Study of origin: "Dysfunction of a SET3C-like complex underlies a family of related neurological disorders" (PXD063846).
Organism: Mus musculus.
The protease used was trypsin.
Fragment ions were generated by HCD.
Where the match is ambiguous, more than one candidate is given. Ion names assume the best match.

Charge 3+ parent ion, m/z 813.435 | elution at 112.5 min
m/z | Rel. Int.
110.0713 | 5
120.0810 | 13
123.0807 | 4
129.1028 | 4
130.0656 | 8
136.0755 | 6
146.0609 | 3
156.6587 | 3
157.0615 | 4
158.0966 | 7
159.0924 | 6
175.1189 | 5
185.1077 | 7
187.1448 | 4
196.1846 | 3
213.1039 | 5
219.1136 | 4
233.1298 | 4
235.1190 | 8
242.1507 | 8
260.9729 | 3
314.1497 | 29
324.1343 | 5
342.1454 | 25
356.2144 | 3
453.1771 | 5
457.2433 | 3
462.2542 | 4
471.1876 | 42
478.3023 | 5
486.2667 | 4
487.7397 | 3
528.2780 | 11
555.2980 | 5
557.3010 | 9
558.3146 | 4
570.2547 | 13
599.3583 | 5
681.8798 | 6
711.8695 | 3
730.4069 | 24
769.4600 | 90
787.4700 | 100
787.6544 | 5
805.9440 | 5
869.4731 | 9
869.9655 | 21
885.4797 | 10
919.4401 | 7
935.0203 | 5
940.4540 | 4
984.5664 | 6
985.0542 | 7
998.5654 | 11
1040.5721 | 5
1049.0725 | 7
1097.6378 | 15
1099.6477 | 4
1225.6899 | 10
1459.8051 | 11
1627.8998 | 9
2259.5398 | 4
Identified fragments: 175.1189 -> y1 | 557.3010 -> y5 | 885.4797 -> y8 | 998.5654 -> y9 | 1097.6378 -> y10 | 1225.6899 -> y11 | 681.8798 -> y12++ | 1459.8051 -> y13 | 730.4069 -> y13++ | 1627.8998 -> y15 | 935.0203 -> y17++ | 984.5664 -> y18++ | 1049.0725 -> y19++ | 342.1454 -> b2 | 471.1876 -> b3 | 570.2547 -> b4 | 805.9440 -> y15-NH3++ | 869.4731 -> y16-H2O++ | 869.9655 -> y16-NH3++ | 1040.5721 -> y19-NH3++ | 324.1343 -> b2-H2O | 453.1771 -> b3-H2O | 711.8695 -> b12-H2O++ | 314.1497 -> a2 | 235.1190 -> internal-PH | 242.1507 -> internal-LQ | 110.0713 -> Imm-H | 159.0924 -> Imm-W
First choice: [Delta:H(2)C(2)]-EWEVLQPAPHQVITNLPEGVR - 90%
Monoisotopic mass: 2437.2754 Da
Explained intensity: 47%
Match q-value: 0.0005
Protein: Nuclear receptor corepressor 1 (Ncor1, Q60974)
Location: 1015-1035
Neutral mass: 2437.283 Da